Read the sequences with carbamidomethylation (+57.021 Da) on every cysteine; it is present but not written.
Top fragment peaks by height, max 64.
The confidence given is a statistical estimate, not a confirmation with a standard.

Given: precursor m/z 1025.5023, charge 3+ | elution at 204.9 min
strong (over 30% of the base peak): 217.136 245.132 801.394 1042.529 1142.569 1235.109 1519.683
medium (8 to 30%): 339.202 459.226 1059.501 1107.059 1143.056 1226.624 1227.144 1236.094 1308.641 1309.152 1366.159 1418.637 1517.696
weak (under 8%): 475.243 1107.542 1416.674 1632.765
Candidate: MIVDFGQAEPLQILTSSGQSGNPASAHYR
Match confidence: 0.90
Next best: -
PTMs: none | Formula: C133H208N38O44S | Matched intensity: 88% | Protein: Acyl-homoserine lactone acylase QuiP (quiP, Q88NU6) | Observed mass: 3073.485 Da
Peak identities:
- a2, 217.14
- b2, 245.13
- PLQ internal, 339.20
- b4, 459.23
- y3, 475.24
- y7, 801.39
- y20++, 1042.53
- y10, 1059.50
- y21++, 1107.06
- y22++, 1142.57
- y24++, 1235.11
- y25++, 1308.64
- y25++ isotope, 1309.15
- y26++, 1366.16
- y14, 1418.64
- y15, 1519.68
- y16, 1632.77

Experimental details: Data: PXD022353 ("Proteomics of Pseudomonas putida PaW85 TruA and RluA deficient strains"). Species of origin: Pseudomonas putida KT2440. Sample conditions: strain: PaW85 (KT2440 isogenic); material: whole cells; genotype: truA deletion; medium: M9 glucose + casamino acids; time: mid-log phase. The digesting enzyme was trypsin. Which instrument? LTQ Orbitrap XL.